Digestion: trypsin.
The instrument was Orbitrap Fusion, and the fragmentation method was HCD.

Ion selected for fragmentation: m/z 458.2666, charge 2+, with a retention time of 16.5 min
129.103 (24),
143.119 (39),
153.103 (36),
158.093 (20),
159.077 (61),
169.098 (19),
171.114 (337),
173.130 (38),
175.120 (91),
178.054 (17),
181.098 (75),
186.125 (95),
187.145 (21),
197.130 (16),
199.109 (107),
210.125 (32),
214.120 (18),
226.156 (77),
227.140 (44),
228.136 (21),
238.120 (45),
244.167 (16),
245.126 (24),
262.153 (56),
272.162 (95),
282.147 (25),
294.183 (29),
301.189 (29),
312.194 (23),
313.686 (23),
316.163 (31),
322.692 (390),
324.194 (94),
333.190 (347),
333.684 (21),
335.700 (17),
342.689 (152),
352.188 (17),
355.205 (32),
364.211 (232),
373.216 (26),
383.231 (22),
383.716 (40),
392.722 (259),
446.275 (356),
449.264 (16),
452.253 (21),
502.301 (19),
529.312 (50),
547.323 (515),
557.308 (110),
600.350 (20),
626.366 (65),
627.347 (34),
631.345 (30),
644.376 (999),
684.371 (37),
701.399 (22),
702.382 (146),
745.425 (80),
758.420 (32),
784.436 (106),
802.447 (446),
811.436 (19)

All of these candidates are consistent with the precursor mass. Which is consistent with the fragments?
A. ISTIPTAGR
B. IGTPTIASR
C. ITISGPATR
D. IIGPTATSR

B fits best. The number of matched b and y ions is 2 for A, 12 for B, 3 for C and 3 for D.

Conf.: secure
Fragment matches: 175.120 [y1 +R] | 262.153 [y2 +S] | 333.190 [y3 +A] | 446.275 [y4 +I] | 547.323 [y5 +T] | 644.376 [y6 +P] | 322.692 [y6 2+] | 745.425 [y7 +T] | 373.216 [y7 2+] | 802.447 [y8 +G] | 171.114 [b2 +IG] | 272.162 [b3 +T] | 158.093 [y1-NH3] | 245.126 [y2-NH3] | 316.163 [y3-NH3] | 529.312 [y5-H2O] | 626.366 [y6-H2O] | 627.347 [y6-NH3] | 313.686 [y6-H2O 2+] | 364.211 [y7-H2O 2+] | 784.436 [y8-H2O] | 392.722 [y8-H2O 2+] | 153.103 [b2-H2O] | 452.253 [b5-H2O] | 143.119 [a2] | 244.167 [a3] | 449.264 [parent-H2O 2+] | 159.077 [internal GT] | 181.098 [internal TP-H2O] | 199.109 [internal TP] | 294.183 [internal PTI-H2O] | 312.194 [internal PTI] | 383.231 [internal PTIA]